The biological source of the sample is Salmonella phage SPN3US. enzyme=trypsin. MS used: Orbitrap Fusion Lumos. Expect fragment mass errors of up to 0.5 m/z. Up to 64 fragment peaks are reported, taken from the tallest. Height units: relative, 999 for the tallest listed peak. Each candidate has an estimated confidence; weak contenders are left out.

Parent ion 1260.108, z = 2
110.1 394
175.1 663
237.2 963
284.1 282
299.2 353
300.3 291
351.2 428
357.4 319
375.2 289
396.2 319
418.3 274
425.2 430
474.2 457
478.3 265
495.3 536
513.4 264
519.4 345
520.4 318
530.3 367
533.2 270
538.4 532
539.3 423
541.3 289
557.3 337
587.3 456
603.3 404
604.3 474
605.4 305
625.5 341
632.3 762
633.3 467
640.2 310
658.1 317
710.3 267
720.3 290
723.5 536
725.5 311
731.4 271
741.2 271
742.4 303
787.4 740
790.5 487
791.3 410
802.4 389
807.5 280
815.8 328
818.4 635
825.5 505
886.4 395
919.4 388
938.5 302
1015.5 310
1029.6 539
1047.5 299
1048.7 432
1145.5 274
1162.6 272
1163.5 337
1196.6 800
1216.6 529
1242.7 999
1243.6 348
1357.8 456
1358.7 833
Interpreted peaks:
237.2 → b2
632.3 → b6
175.1 → y1
818.4 → b7
1029.6 → y8
495.3 → b5
538.4 → y4
1357.8 → y12
425.2 → y3
351.2 → b3
110.1 → imm(H)
919.4 → b8
1047.5 → b9
1145.5 → b10-NH3
1162.6 → b10
478.3 → b5-NH3
Proposed sequence: VHNSGHWTQN(+0.98)GASISQFELHLR
Estimated probability: 0.40